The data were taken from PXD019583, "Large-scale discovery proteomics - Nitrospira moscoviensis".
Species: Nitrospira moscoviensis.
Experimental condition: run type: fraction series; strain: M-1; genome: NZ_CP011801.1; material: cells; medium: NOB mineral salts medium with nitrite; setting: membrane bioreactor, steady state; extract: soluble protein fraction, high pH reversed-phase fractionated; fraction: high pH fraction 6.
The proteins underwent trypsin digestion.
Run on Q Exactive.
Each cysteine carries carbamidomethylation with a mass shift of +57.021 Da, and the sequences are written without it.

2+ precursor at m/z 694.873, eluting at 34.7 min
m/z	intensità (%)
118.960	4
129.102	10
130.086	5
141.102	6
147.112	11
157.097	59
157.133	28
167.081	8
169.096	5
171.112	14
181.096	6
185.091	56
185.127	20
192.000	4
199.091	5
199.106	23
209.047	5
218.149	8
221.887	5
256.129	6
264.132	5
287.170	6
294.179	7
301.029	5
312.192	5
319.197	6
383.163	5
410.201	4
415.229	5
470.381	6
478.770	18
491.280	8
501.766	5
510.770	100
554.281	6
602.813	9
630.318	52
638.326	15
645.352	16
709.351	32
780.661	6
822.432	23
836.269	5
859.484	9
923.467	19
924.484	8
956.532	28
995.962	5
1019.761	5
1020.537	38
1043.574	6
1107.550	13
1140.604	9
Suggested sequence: IAPSPTLAM(ox)TATAK
How sure: 99%
Mods: oxidation on M9
Molecular formula: C60H105N15O20S
Bonds covered: 9 of 13
Protein: Aminotransferase (aspC, A0A0K2GBZ8)
Location: 10-23
Species: Nitrospira moscoviensis
Fragment matches: 129.102 y(1)-H2O, 130.086 y(1)-NH3, 141.102 int(AP-CO), 147.112 y(1), 157.097 int(PS-CO), 157.133 a(2), 167.081 int(PS-H2O), 169.096 int(AP), 171.112 int(PT-CO), 181.096 int(PT-H2O), 185.091 int(PS), 185.127 b(2), 199.106 int(PT), 218.149 y(2), 256.129 int(APS), 294.179 int(PTL-H2O), 312.192 int(PTL), 319.197 y(3), 478.770 y(10)-CH4SO(2+), 491.280 y(5), 501.766 y(10)-H2O(2+), 510.770 y(10)(2+), 554.281 y(11)(2+), 602.813 y(12)(2+), 645.352 y(7)-CH4SO, 709.351 y(7), 822.432 y(8), 859.484 y(9)-CH4SO, 956.532 y(10)-CH4SO, 1020.537 y(10), 1043.574 y(11)-CH4SO